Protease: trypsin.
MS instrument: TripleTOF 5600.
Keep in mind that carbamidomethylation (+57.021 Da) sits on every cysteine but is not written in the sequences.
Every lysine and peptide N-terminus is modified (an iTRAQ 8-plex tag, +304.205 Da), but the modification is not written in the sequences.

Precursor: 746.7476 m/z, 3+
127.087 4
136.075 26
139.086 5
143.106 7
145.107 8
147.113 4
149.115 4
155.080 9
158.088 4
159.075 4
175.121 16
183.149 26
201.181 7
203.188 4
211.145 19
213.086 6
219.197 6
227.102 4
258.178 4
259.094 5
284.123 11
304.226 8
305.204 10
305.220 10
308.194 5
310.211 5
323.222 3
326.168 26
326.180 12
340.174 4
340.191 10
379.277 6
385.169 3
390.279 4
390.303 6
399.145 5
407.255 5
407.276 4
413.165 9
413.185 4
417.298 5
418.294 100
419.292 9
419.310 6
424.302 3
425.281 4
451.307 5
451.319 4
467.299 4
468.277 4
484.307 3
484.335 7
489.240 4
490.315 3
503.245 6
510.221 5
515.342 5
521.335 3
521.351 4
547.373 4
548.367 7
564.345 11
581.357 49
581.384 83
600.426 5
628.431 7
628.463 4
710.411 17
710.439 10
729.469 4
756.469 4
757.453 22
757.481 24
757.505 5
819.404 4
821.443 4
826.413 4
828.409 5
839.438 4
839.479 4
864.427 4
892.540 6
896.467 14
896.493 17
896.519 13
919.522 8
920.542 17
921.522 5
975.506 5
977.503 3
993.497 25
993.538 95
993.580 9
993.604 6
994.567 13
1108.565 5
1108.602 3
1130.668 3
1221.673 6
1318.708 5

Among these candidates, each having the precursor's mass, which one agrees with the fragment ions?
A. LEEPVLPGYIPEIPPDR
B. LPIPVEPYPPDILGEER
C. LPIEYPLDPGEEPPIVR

Choose C, LPIEYPLDPGEEPPIVR.

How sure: confident
Ion assignments: internal-PG-CO (127.09), Imm-Y (136.08), internal-PG (155.08), y1 (175.12), internal-PI-CO (183.15), internal-PI (211.15), internal-DP (213.09), internal-EP (227.10), internal-EE (259.09), internal-PGE (284.12), internal-PIV (310.21), a1 (390.30), internal-PGEE (413.17), b1 (418.29), y4-NH3 (467.30), internal-PGEEP (510.22), b2 (515.34), y5-NH3 (564.35), y5 (581.38), b3 (628.43), y6 (710.41), b4 (757.48), y7-H2O (821.44), y7 (839.48), a5 (892.54), y8 (896.49), b5 (920.54), y9-H2O (975.51), y9 (993.54), y10 (1108.57), b7 (1130.67), y12 (1318.71)